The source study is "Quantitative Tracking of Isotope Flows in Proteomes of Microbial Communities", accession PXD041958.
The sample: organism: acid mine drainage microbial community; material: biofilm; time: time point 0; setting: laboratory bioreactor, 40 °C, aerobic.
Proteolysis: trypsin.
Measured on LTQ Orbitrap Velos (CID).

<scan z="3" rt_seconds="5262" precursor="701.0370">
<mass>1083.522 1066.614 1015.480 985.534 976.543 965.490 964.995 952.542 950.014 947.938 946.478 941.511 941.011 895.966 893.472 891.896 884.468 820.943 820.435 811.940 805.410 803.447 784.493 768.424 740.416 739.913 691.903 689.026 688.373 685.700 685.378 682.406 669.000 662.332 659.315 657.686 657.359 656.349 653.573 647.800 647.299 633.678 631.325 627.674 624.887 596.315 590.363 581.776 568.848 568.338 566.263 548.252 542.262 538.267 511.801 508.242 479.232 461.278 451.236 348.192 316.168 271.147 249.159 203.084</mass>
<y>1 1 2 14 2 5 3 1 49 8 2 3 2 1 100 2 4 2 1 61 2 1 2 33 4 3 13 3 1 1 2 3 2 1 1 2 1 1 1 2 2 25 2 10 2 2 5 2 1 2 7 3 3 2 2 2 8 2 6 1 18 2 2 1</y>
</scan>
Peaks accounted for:
* 203.084 = b2
* 316.168 = b3
* 348.192 = int. AIY
* 451.236 = a4
* 479.232 = b4
* 511.801 = y10(2+)
* 538.267 = a5
* 548.252 = b5-H2O
* 566.263 = b5
* 624.887 = y12(2+)
* 633.678 = y18(3+)
* 657.359 = y19(3+)
* 659.315 = b12(2+)
* 682.406 = y13(2+)
* 739.913 = y14(2+)
* 740.416 = y14(2+) isotope
* 768.424 = y15(2+)
* 784.493 = y8
* 811.940 = y16(2+)
* 884.468 = y17-H2O(2+)
* 893.472 = y17(2+)
* 941.011 = y18-H2O(2+)
* 941.511 = y18-H2O(2+) isotope
* 950.014 = y18(2+)
* 985.534 = y19(2+)
ID: MAIYSGDDLLTHPILSIGGK
ID confidence: 0.99
Mods: none
Chemical formula: C94H153N23O29S
Cleavages seen: 10 of 19
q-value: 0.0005
Precursor neutral mass: 2100.089 Da
Order taken from the database: T11-H12, P13-K20